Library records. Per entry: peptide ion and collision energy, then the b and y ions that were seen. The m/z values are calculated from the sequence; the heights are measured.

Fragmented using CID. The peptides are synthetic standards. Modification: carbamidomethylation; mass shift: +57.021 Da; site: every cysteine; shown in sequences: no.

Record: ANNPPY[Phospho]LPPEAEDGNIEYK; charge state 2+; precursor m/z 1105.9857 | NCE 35
  552.303 <10> "y4"
  632.788 <10> "y11++"
  723.367 <60> "y6"
  737.265 <40> "b6"
  838.394 <30> "y7"
  850.349 <360> "b7"
  907.898 <20> "y15++"
  947.402 <40> "b8"
  956.424 <999> "y16++"
  967.437 <20> "y8"
  1013.446 <180> "y17++"
  1038.474 <50> "y9"
  1044.455 <10> "b9"
  1070.467 <20> "y18++"
  1173.498 <20> "b10"
  1244.535 <10> "b11"
  1264.569 <30> "y11"
  1361.622 <849> "y12"
  1373.577 <20> "b12"
  1474.706 <90> "y13"
  1488.604 <30> "b13"
  1814.788 <30> "y15"
  1901.795 <20> "b17"
  1911.841 <20> "y16"

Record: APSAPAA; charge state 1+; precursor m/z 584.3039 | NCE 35
  169.097 <80> "b2"
  256.129 <120> "b3"
  258.145 <999> "y3"
  327.166 <569> "b4"
  329.182 <130> "y4"
  416.214 <50> "y5"
  424.219 <90> "b5"
  495.256 <420> "b6"
  513.267 <150> "y6"

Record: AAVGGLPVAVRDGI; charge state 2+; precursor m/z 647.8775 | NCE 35
  299.171 <30> "b4"
  304.150 <10> "y3"
  356.193 <20> "b5"
  413.743 <30> "y8++"
  460.251 <160> "y4"
  469.277 <360> "b6"
  470.285 <80> "y9++"
  527.306 <30> "y11++"
  553.819 <20> "b12++"
  559.320 <60> "y5"
  566.330 <10> "b7"
  576.840 <160> "y12++"
  582.330 <50> "b13++"
  630.357 <110> "y6"
  665.398 <40> "b8"
  729.425 <20> "y7"
  736.435 <40> "b9"
  826.478 <999> "y8"
  835.504 <100> "b10"
  939.562 <30> "y9"
  991.605 <50> "b11"
  996.584 <40> "y10"
  1053.605 <80> "y11"

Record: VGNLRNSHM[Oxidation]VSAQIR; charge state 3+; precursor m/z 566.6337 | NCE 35
  410.721 <111> "y7++"
  439.733 <777> "b8++"
  479.250 <111> "y8++"
  487.299 <222> "y4"
  513.251 <888> "b9++"
  522.766 <111> "y9++"
  540.325 <833> "b5"
  574.331 <833> "y5"
  606.301 <111> "b11++"
  654.368 <55> "b6"
  657.838 <166> "y11++"
  673.399 <999> "y6"
  705.849 <166> "b13++"
  714.380 <111> "y12++"
  741.400 <166> "b7"
  762.391 <111> "b14++"
  771.402 <166> "y13++"
  799.913 <333> "y14++"
  820.435 <444> "y7"
  878.459 <222> "b8"

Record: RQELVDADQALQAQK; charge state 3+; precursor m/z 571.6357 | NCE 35
  275.171 <50> "y2"
  285.167 <20> "b2"
  294.179 <20> "y5++"
  313.685 <20> "b5++"
  329.698 <60> "y6++"
  346.208 <300> "y3"
  371.198 <20> "b6++"
  393.727 <20> "y7++"
  406.717 <50> "b7++"
  414.210 <20> "b3"
  451.241 <50> "y8++"
  464.230 <90> "b8++"
  474.267 <330> "y4"
  486.759 <40> "y9++"
  527.294 <100> "b4"
  528.259 <240> "b9++"
  544.273 <60> "y10++"
  563.778 <430> "b10++"
  587.351 <390> "y5"
  620.320 <460> "b11++"
  626.362 <160> "b5"
  658.388 <180> "y6"
  684.349 <460> "b12++"
  714.870 <10> "y13++"
  719.868 <320> "b13++"
  741.389 <180> "b6"
  778.899 <20> "y14++"
  783.897 <999> "b14++"
  786.447 <60> "y7"
  812.426 <70> "b7"
  901.474 <80> "y8"
  927.453 <30> "b8"
  1055.512 <20> "b9"
  1087.538 <10> "y10"
  1126.549 <30> "b10"

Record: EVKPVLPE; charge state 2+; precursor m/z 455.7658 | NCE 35
  148.060 <40> "y1"
  229.118 <140> "b2"
  245.113 <999> "y2"
  333.713 <10> "b6++"
  341.710 <40> "y6++"
  357.213 <20> "b3"
  358.197 <70> "y3"
  382.239 <150> "b7++"
  391.245 <150> "y7++"
  553.334 <20> "b5"
  554.318 <50> "y5"
  666.419 <190> "b6"
  682.413 <50> "y6"
  763.471 <60> "b7"
  781.482 <10> "y7"

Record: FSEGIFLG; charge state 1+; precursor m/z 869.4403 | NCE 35
  336.192 <20> "y3"
  364.150 <20> "b3"
  421.172 <40> "b4"
  449.276 <10> "y4"
  506.297 <170> "y5"
  534.256 <290> "b5"
  635.340 <100> "y6"
  681.324 <480> "b6"
  722.372 <10> "y7"
  794.408 <999> "b7"

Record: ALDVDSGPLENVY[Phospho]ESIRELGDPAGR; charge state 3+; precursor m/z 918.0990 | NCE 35
  300.155 <70> "b3"
  399.224 <60> "b4"
  400.230 <300> "y4"
  485.757 <40> "y9++"
  514.251 <60> "b5"
  515.257 <30> "y5"
  542.299 <30> "y10++"
  572.279 <60> "y6"
  585.815 <40> "y11++"
  601.283 <60> "b6"
  650.336 <20> "y12++"
  658.304 <70> "b7"
  685.363 <30> "y7"
  755.357 <50> "b8"
  771.851 <150> "y13++"
  814.405 <40> "y8"
  821.385 <50> "y14++"
  868.441 <60> "b9"
  878.407 <330> "y15++"
  942.928 <30> "y16++"
  970.506 <40> "y9"
  997.484 <20> "b10"
  999.470 <80> "y17++"
  1034.467 <20> "b18++"
  1047.996 <170> "y18++"
  1076.507 <210> "y19++"
  1083.591 <30> "y10"
  1091.009 <20> "b19++"
  1111.527 <50> "b11"
  1120.023 <679> "y20++"
  1170.623 <40> "y11"
  1177.033 <20> "b21++"
  1177.537 <999> "y21++"
  1210.595 <40> "b12"
  1227.071 <120> "y22++"
  1284.584 <230> "y23++"
  1289.589 <10> "b24++"

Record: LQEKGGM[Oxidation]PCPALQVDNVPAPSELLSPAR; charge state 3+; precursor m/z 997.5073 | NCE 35
  343.209 <10> "y3"
  430.241 <30> "y4"
  485.272 <30> "y9++"
  543.325 <10> "y5"
  556.309 <10> "b5"
  569.317 <80> "y11++"
  656.409 <10> "y6"
  713.844 <10> "b13++"
  760.366 <60> "b7"
  763.379 <40> "b14++"
  785.452 <20> "y7"
  820.892 <30> "b15++"
  846.949 <20> "y16++"
  872.484 <30> "y8"
  877.914 <70> "b16++"
  903.491 <10> "y17++"
  927.448 <819> "b17++"
  969.536 <110> "y9"
  975.974 <20> "b18++"
  987.536 <20> "y19++"
  1017.449 <30> "b9"
  1040.573 <20> "y10"
  1103.535 <10> "b21++"
  1116.078 <50> "y21++"
  1137.626 <999> "y11"
  1185.539 <30> "b11"
  1189.596 <10> "y22++"
  1236.695 <30> "y12"
  1281.141 <40> "b24++"
  1298.623 <30> "b12"
  1324.657 <40> "b25++"
  1350.738 <30> "y13"
  1426.682 <10> "b13"
  1465.765 <40> "y14"
  1853.888 <40> "b17"

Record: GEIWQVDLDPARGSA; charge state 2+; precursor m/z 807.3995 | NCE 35
  300.155 <60> "b3"
  390.210 <60> "y4"
  461.247 <10> "y5"
  486.235 <90> "b4"
  558.299 <659> "y6"
  614.293 <90> "b5"
  657.826 <240> "y12++"
  673.326 <410> "y7"
  690.849 <180> "b12++"
  713.362 <330> "b6"
  714.367 <170> "y13++"
  719.360 <120> "b13++"
  762.876 <999> "b14++"
  778.889 <160> "y14++"
  786.410 <190> "y8"
  828.389 <60> "b7"
  901.437 <480> "y9"
  941.473 <250> "b8"
  1000.506 <270> "y10"
  1056.500 <360> "b9"
  1128.564 <190> "y11"
  1224.589 <40> "b11"
  1314.644 <60> "y12"
  1380.691 <60> "b12"

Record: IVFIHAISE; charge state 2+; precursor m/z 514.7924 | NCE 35
  148.060 <30> "y1"
  213.160 <210> "b2"
  235.092 <529> "y2"
  360.228 <30> "b3"
  397.750 <20> "b7++"
  408.716 <60> "y7++"
  419.214 <20> "y4"
  441.266 <40> "b8++"
  458.250 <10> "y8++"
  473.312 <20> "b4"
  556.273 <60> "y5"
  610.371 <30> "b5"
  669.357 <90> "y6"
  681.408 <40> "b6"
  794.492 <999> "b7"
  816.425 <929> "y7"
  881.524 <210> "b8"
  915.493 <40> "y8"

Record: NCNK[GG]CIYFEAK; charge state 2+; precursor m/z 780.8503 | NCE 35
  218.150 <10> "y2"
  275.081 <60> "b2"
  329.166 <90> "y5++"
  347.193 <90> "y3"
  385.708 <10> "y6++"
  389.124 <20> "b3"
  396.150 <10> "b5++"
  452.692 <20> "b6++"
  494.261 <500> "y4"
  534.224 <20> "b7++"
  586.792 <60> "y8++"
  607.758 <50> "b8++"
  631.262 <120> "b4"
  643.814 <150> "y9++"
  657.324 <450> "y5"
  672.279 <30> "b9++"
  707.798 <40> "b10++"
  723.829 <999> "y10++"
  770.408 <140> "y6"
  791.292 <10> "b5"
  904.376 <100> "b6"
  930.439 <360> "y7"
  1067.440 <120> "b7"
  1172.577 <120> "y8"
  1214.508 <100> "b8"
  1286.620 <180> "y9"
  1343.551 <110> "b9"
  1414.588 <50> "b10"